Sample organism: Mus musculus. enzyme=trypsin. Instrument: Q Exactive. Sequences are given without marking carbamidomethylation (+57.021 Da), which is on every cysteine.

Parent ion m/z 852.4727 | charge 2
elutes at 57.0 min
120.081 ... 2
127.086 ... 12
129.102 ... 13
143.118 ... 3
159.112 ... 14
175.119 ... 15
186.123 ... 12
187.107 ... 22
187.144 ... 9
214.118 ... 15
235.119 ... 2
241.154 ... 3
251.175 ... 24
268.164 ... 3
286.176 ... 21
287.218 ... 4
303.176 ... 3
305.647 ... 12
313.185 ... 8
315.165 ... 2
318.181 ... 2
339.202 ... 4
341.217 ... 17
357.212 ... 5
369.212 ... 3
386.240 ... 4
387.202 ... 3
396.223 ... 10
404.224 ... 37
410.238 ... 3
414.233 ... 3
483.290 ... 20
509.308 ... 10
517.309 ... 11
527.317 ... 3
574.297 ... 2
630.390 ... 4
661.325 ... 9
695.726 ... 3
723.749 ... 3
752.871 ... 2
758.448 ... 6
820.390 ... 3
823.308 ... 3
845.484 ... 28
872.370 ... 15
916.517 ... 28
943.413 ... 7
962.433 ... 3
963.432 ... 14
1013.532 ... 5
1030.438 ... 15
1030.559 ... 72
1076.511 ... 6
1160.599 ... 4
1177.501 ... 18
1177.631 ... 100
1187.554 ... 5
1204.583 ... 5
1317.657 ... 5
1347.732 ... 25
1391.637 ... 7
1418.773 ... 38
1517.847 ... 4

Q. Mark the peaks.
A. 175.119 y(1); 303.176 y(2); 404.224 y(3); 517.309 y(4); 630.390 y(5); 758.448 y(6); 845.484 y(7); 916.517 y(8); 1030.559 y(9); 1177.631 y(10); 1347.732 y(11); 1418.773 y(12); 1517.847 y(13); 187.107 b(2); 286.176 b(3); 357.212 b(4); 527.317 b(5); 387.202 y(3)-NH3; 1013.532 y(9)-NH3; 1160.599 y(10)-NH3; 268.164 b(3)-H2O; 339.202 b(4)-H2O; 509.308 b(5)-H2O; 159.112 a(2); 318.181 internal K(ac)F; 341.217 internal VAK(ac); 120.081 imm F; 143.118 imm K(ac)

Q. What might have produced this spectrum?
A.
1) SVVAK(ac)FNASQLITQR (very strong)

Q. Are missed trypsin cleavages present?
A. None.

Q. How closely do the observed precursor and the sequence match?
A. The error is -3.4 ppm, given a calculated m/z of 852.4756.

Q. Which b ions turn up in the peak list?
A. b2, b3, b4 and b5.

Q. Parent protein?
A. Prohibitin-2 (Phb2, O35129), residues 143 to 157.